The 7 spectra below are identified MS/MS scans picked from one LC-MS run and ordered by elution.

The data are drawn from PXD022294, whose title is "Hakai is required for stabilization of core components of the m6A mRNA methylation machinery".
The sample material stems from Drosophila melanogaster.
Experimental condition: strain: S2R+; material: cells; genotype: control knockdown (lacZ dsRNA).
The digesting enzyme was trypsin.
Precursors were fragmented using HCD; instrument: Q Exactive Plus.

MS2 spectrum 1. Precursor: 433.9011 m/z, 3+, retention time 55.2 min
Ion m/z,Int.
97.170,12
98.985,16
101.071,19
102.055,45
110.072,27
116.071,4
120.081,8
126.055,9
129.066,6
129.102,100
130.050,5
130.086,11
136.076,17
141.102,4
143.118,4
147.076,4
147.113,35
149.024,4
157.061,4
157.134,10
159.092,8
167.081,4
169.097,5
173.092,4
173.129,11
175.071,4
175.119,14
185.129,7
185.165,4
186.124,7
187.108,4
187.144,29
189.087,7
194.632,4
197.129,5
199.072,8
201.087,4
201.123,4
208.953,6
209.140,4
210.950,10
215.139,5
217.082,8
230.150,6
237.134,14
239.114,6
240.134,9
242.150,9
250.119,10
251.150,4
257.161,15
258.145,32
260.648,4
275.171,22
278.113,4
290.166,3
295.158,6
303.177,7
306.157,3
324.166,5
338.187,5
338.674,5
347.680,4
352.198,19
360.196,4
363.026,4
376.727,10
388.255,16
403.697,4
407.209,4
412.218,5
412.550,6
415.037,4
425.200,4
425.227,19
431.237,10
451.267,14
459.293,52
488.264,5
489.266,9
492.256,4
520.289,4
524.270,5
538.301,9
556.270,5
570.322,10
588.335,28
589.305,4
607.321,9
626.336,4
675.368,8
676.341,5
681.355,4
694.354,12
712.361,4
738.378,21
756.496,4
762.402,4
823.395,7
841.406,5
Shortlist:
1. TIHVSSSEAIQK (0.99)
Protein: Smallminded, isoform A (smid, Q9VS62); Protein positions: 181-192; Taxon: Drosophila melanogaster
Peak identities:
| m/z | ion |
|---|---|
| 129.10 | y(1)-H2O |
| 459.29 | y(4) |
| 102.06 | imm(E) |
| 147.11 | y(1) |
| 258.15 | y(2)-NH3 |
| 187.14 | a(2) |
| 588.34 | y(5) |
| 110.07 | imm(H) |
| 275.17 | y(2) |
| 352.20 | b(3) |
| 101.07 | imm(Q) |
| 388.26 | y(3) |
| 257.16 | y(2)-H2O |
| 451.27 | b(4) |
| 694.35 | b(7)-H2O |
| 130.09 | y(1)-NH3 |
| 570.32 | y(5)-H2O |
| 607.32 | b(6)-H2O |
| 538.30 | b(5) |
| 675.37 | y(6) |
| 823.40 | b(8)-H2O |
| 230.15 | y(4)++ |
| 324.17 | internal HVS |
| 841.41 | b(8) |
| 215.14 | b(2) |
| 197.13 | b(2)-H2O |
| 338.19 | y(6)++ |
| 347.68 | b(7)-H2O++ |
| 194.63 | y(3)++ |
| 712.36 | b(7) |
| 260.65 | b(5)-H2O++ |
| 762.40 | y(7) |
| 520.29 | b(5)-H2O |
| 306.16 | internal HVS-H2O |

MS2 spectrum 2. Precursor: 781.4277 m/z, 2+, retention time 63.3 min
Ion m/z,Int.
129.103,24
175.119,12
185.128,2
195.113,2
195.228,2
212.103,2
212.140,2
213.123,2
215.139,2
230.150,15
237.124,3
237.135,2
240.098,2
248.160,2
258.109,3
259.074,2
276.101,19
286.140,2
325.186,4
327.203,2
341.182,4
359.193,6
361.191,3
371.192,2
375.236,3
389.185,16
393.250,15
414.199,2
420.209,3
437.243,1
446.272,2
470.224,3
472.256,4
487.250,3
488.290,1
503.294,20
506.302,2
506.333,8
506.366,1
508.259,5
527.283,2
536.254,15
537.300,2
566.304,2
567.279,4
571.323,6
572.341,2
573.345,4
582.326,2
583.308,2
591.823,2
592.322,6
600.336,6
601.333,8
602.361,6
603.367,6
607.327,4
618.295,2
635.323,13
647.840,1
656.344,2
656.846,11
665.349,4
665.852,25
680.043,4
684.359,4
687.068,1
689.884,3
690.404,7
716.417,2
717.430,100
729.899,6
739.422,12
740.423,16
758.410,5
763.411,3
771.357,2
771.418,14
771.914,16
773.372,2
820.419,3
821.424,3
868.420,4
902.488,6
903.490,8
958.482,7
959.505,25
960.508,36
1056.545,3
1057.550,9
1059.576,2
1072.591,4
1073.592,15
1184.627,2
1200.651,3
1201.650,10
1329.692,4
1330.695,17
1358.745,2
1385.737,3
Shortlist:
1. TKEQLGYHVGATVR selected as M+3 (0.99)
Protein: RE02581p (Nrd1, Q5U158); Protein positions: 886-899; Taxon: Drosophila melanogaster
Peak identities:
| m/z | ion |
|---|---|
| 960.51 | y(9) iso1 |
| 665.85 | y(12)++ iso1 |
| 959.51 | y(9) |
| 503.29 | y(5) |
| 1330.70 | y(12) iso1 |
| 740.42 | y(7) iso1 |
| 1073.59 | y(10) iso1 |
| 230.15 | b(2) |
| 739.42 | y(7) |
| 175.12 | y(1) |
| 656.85 | y(12)-H2O++ iso1 |
| 1201.65 | y(11) iso1 |
| 1057.55 | b(9) iso1 |
| 903.49 | y(8) iso1 |
| 603.37 | y(6) iso1 |
| 592.32 | y(11)-H2O++ iso1 |
| 359.19 | b(3) |
| 602.36 | y(6) |
| 902.49 | y(8) |
| 600.34 | b(5) |
| 1072.59 | y(10) |
| 665.35 | y(12)++ |
| 341.18 | b(3)-H2O |
| 573.35 | a(5) iso1 |
| 1329.69 | y(12) |
| 487.25 | b(4) |
| 1056.55 | b(9) |
| 821.42 | b(7) iso1 |
| 375.24 | y(3) |
| 470.22 | b(4)-NH3 |
| 1200.65 | y(11) |
| 820.42 | b(7) |
| 583.31 | b(5)-NH3 |
| 371.19 | internal EQL |
| 656.34 | y(12)-H2O++ |
| 572.34 | a(5) |
| 591.82 | y(11)-H2O++ |
| 582.33 | b(5)-H2O |
| 213.12 | b(2)-NH3 |
| 446.27 | y(4) |
| 212.14 | b(2)-H2O |

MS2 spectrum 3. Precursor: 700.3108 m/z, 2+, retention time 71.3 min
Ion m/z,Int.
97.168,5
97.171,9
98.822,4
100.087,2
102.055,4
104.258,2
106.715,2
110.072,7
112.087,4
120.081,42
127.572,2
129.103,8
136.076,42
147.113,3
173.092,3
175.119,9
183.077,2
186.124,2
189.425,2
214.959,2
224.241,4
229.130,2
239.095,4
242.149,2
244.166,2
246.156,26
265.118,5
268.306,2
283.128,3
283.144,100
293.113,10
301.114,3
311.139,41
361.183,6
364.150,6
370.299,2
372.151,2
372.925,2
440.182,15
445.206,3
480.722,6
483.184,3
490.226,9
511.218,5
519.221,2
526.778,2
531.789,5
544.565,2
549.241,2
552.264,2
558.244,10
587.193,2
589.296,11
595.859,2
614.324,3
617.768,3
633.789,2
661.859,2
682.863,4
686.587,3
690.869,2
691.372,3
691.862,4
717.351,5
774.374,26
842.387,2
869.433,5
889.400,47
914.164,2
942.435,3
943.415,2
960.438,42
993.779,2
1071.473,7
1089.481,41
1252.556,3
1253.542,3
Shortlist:
1. FYEAN(deam)GQVEDAR (0.99)
Protein: Pre-mRNA-splicing factor syf1 homolog (fand, A1Z9G2); Protein positions: 403-414; Taxon: Drosophila melanogaster
Peak identities:
| m/z | ion |
|---|---|
| 283.14 | a(2) |
| 889.40 | y(8) |
| 136.08 | imm(Y) |
| 960.44 | y(9) |
| 120.08 | imm(F) |
| 1089.48 | y(10) |
| 311.14 | b(2) |
| 246.16 | y(2) |
| 774.37 | y(7) |
| 440.18 | b(3) |
| 589.30 | y(5) |
| 293.11 | internal YE |
| 490.23 | y(4) |
| 175.12 | y(1) |
| 1071.47 | y(10)-H2O |
| 361.18 | y(3) |
| 480.72 | y(9)++ |
| 364.15 | internal YEA |
| 511.22 | b(4) |
| 717.35 | y(6) |
| 265.12 | internal YE-CO |
| 102.06 | imm(E) |
| 112.09 | imm(R-NH3) |
| 445.21 | y(8)++ |
| 942.44 | y(9)-H2O |
| 617.77 | y(11)-H2O++ |
| 301.11 | internal N(deam)GQ |
| 229.13 | y(2)-NH3 |
| 943.42 | y(9)-NH3 |
| 372.15 | internal AN(deam)GQ |

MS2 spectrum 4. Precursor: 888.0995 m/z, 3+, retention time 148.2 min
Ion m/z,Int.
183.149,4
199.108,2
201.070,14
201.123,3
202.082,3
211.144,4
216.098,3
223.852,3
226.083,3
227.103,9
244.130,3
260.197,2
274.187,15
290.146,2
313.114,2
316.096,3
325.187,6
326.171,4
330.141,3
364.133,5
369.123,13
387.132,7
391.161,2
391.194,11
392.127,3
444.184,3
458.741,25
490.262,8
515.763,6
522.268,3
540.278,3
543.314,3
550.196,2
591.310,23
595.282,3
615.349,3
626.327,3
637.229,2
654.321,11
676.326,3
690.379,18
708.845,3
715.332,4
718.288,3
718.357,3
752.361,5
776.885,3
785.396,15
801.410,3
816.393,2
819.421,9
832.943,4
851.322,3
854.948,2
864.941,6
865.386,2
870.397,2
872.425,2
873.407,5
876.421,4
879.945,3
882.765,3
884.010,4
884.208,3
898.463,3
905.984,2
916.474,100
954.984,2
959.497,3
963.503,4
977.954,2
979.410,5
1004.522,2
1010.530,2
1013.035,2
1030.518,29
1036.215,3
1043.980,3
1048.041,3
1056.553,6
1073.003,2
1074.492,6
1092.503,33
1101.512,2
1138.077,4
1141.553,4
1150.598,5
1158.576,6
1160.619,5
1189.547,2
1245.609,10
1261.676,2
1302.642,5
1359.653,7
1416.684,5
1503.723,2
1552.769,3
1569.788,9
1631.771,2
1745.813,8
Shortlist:
1. ASC(nem)YSVDKLPLNSQNPEVTVTDR selected as M+1 (0.99)
Peak identities:
| m/z | ion |
|---|---|
| 916.47 | y(8) |
| 1092.50 | b(9) |
| 1030.52 | y(9) |
| 458.74 | y(8)++ |
| 591.31 | y(5) |
| 690.38 | y(6) |
| 785.40 | y(14)++ |
| 369.12 | b(3)-H2O |
| 391.19 | y(3) |
| 654.32 | internal PLNSQN |
| 1245.61 | y(11) |
| 227.10 | internal PE |
| 1569.79 | y(14) |
| 819.42 | y(7) |
| 1745.81 | b(15) |
| 490.26 | y(4) |
| 1359.65 | y(12) |
| 387.13 | b(3) |
| 1074.49 | b(9)-H2O |
| 1158.58 | y(10) |
| 1056.55 | y(19)++ |
| 515.76 | y(9)++ |
| 325.19 | internal PLN |
| 1302.64 | b(11) |
| 752.36 | b(13)++ |
| 1416.68 | b(12) |
| 873.41 | b(15)++ |
| 364.13 | internal C(nem)Y-CO |
| 326.17 | internal PEV |
| 1138.08 | y(20)++ |
| 963.50 | y(17)++ |
| 211.14 | internal LP |
| 1141.55 | y(10)-NH3 |
| 183.15 | internal LP-CO |
| 718.29 | b(6)-H2O |
| 1048.04 | y(19)-NH3++ |
| 540.28 | internal PLNSQ |
| 851.32 | b(7) |
| 801.41 | y(7)-H2O |
| 776.89 | y(14)-NH3++ |
| 244.13 | internal DK |
| 595.28 | b(10)++ |
| 216.10 | internal SQ |
| 202.08 | internal NS |
| 444.18 | internal NSQN |
| 330.14 | internal NSQ |
| 201.12 | internal VT |
| 898.46 | y(8)-H2O |
| 1552.77 | y(14)-NH3 |
| 708.85 | b(12)++ |
| 316.10 | internal SC(nem) |
| 392.13 | internal C(nem)Y |
| 550.20 | b(4) |
| 199.11 | internal PE-CO |
| 637.23 | b(5) |
| 1013.04 | y(18)++ |
| 1004.52 | y(18)-NH3++ |
| 1503.72 | b(13) |
| 905.98 | y(16)++ |
| 290.15 | y(2) |
| 1189.55 | b(10) |
| 954.98 | y(17)-NH3++ |
| 816.39 | b(14)++ |
| 1631.77 | b(14) |
| 977.95 | b(17)-NH3++ |

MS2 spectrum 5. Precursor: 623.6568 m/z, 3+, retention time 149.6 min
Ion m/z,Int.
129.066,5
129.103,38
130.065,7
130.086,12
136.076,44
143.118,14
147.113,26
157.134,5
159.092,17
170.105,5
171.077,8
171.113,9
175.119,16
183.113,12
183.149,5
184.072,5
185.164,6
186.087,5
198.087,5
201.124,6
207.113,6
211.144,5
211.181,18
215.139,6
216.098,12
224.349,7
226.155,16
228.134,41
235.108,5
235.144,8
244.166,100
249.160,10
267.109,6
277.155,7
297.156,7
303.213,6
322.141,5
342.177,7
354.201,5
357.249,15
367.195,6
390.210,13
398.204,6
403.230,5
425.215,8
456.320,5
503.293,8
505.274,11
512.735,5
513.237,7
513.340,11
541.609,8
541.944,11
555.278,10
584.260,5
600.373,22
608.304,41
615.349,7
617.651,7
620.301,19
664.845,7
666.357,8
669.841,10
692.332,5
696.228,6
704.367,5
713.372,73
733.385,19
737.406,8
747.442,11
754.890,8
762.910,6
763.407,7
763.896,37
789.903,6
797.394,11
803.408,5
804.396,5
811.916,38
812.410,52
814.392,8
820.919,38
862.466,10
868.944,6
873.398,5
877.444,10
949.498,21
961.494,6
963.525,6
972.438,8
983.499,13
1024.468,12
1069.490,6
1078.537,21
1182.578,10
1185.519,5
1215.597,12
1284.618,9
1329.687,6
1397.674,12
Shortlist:
1. GGLNTPLHESDFSGVLPK selected as M+1 (0.99)
Protein: Cell division cycle 5, isoform A (Cdc5, Q9W0R0); Protein positions: 374-391; Taxon: Drosophila melanogaster
Peak identities:
| m/z | ion |
|---|---|
| 244.17 | y(2) |
| 713.37 | y(13)++ |
| 812.41 | y(15)-NH3++ |
| 228.13 | b(3) |
| 608.30 | y(11)++ |
| 811.92 | y(15)-H2O++ |
| 820.92 | y(15)++ |
| 129.10 | y(1)-H2O |
| 763.90 | y(14)++ |
| 147.11 | y(1) |
| 600.37 | y(6) |
| 949.50 | y(9) |
| 1078.54 | y(10) |
| 226.16 | y(2)-H2O |
| 357.25 | y(3) |
| 143.12 | internal GL-CO |
| 1215.60 | y(11) |
| 216.10 | internal NT |
| 130.09 | y(1)-NH3 |
| 513.34 | y(5) |
| 747.44 | y(7) |
| 862.47 | y(8) |
| 171.11 | internal GL |
| 425.22 | b(5)-H2O |
| 754.89 | y(14)-H2O++ |
| 664.85 | y(12)++ |
| 342.18 | b(4) |
| 617.65 | p-NH3+++ |
| 868.94 | y(16)-NH3++ |
| 267.11 | internal HE |
| 207.11 | internal FS-CO |
| 183.15 | internal PL-CO |
| 211.14 | internal PL |
| 704.37 | y(13)-H2O++ |
| 235.11 | internal FS |
| 804.40 | b(16)-NH3++ |
| 198.09 | internal NT-H2O |
| 456.32 | y(4) |

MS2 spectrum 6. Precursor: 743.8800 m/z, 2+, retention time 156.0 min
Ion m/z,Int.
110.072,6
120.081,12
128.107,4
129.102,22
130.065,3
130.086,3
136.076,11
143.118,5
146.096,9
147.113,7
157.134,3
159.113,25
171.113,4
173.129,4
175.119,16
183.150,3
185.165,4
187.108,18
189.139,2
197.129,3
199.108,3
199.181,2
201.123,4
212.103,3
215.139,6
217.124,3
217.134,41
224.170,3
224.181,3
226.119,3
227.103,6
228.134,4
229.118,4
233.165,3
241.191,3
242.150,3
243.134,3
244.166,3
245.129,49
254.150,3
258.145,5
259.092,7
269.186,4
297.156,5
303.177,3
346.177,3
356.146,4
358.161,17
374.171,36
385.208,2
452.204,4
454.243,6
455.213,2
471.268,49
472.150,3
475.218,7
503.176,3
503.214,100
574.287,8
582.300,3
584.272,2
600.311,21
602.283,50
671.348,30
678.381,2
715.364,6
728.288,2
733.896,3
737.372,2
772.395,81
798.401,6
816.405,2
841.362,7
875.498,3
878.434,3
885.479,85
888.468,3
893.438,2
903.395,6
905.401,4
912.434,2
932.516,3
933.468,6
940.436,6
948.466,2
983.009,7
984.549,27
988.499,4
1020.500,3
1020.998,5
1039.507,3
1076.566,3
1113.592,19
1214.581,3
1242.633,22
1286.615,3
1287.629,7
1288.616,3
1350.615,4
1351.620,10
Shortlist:
1. (+26)-FAEEVITAEPAQR (0.85)
Peak identities:
| m/z | ion |
|---|---|
| 503.21 | b(4) |
| 885.48 | y(8) |
| 772.40 | y(7) |
| 602.28 | b(5) |
| 245.13 | b(2) |
| 471.27 | y(4) |
| 217.13 | a(2) |
| 374.17 | b(3) |
| 671.35 | y(6) |
| 984.55 | y(9) |
| 1242.63 | y(11) |
| 600.31 | y(5) |
| 1113.59 | y(10) |
| 358.16 | internal EEV |
| 175.12 | y(1) |
| 120.08 | imm(F) |
| 146.10 | a(1) |
| 574.29 | a(5) |
| 475.22 | a(4) |
| 259.09 | internal EE |
| 227.10 | internal EP |
| 454.24 | y(4)-NH3 |
| 715.36 | b(6) |
| 798.40 | b(7)-H2O |
| 215.14 | internal IT |
| 297.16 | internal PAQ |
| 229.12 | internal EV |
| 201.12 | internal EV-CO |
| 303.18 | y(2) |
| 346.18 | a(3) |
| 199.11 | internal EP-CO |
| 197.13 | internal IT-H2O |
| 582.30 | y(5)-H2O |
| 584.27 | b(5)-H2O |

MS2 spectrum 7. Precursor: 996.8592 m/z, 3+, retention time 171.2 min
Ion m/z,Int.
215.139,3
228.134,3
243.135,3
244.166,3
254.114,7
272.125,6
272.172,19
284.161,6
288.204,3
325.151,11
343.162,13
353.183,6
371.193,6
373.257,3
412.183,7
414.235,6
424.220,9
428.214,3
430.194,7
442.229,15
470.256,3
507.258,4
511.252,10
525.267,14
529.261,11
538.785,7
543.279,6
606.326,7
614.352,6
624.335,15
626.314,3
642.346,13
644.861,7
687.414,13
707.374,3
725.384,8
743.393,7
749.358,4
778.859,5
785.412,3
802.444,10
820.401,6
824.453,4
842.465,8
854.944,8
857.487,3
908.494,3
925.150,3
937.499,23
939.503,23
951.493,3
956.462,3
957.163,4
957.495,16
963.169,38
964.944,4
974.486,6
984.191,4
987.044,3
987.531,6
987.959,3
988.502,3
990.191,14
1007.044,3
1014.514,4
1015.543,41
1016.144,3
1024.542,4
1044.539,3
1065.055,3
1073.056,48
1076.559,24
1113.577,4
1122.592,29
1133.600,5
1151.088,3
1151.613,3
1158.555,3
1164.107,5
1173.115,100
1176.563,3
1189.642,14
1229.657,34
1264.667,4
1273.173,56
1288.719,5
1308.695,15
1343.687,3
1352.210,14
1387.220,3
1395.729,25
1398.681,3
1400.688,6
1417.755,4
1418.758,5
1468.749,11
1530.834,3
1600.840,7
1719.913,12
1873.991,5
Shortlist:
1. VPSSASITVN(deam)GVSQQLEVLHHDNTVVVR selected as M+2 (0.90)
Protein: Glucosidase II subunit alpha (GCS2alpha, Q7KMM4); Protein positions: 880-907; Taxon: Drosophila melanogaster
Peak identities:
| m/z | ion |
|---|---|
| 1173.12 | y(21)++ |
| 1273.17 | y(23)++ |
| 1073.06 | y(19)++ |
| 1015.54 | y(18)++ |
| 963.17 | y(27)+++ |
| 1229.66 | y(22)++ |
| 1122.59 | y(20)++ |
| 1395.73 | y(26)++ |
| 1076.56 | y(9) |
| 937.50 | y(16)++ |
| 939.50 | y(8) |
| 957.50 | b(10) |
| 442.23 | b(5) |
| 624.34 | b(7)-H2O |
| 1308.70 | y(24)++ |
| 1189.64 | y(10) |
| 1352.21 | y(25)++ |
| 990.19 | p-H2O+++ |
| 343.16 | internal PSSA |
| 642.35 | b(7) |
| 687.41 | y(6) |
| 529.26 | b(6) |
| 511.25 | b(6)-H2O |
| 802.44 | y(7) |
| 424.22 | b(5)-H2O |
| 842.47 | b(9) |
| 725.38 | b(8)-H2O |
| 743.39 | b(8) |
| 538.79 | y(9)++ |
| 430.19 | internal DNTV |
| 254.11 | internal PSS-H2O |
| 644.86 | y(11)++ |
| 353.18 | b(4)-H2O |
| 414.24 | a(5) |
| 371.19 | b(4) |
| 543.28 | internal PSSASI |
| 284.16 | b(3) |
| 272.13 | internal PSS |
| 614.35 | a(7) |
| 1873.99 | y(16) |
| 1288.72 | y(11) |
| 1164.11 | y(21)-H2O++ |
| 1418.76 | y(12) iso1 |
| 1014.51 | b(11) |
| 1417.76 | y(12) |
| 1264.67 | y(23)-NH3++ |
| 824.45 | b(9)-H2O |
| 1024.54 | b(20)++ |
| 1113.58 | b(12) |
| 470.26 | y(8)++ |
| 243.14 | internal LE |
| 987.04 | y(17)++ |
| 215.14 | internal IT |
| 1387.22 | y(26)-NH3++ |
| 1343.69 | y(25)-NH3++ |
| 785.41 | y(7)-NH3 |
| 1530.83 | y(13) |
| 373.26 | y(3) |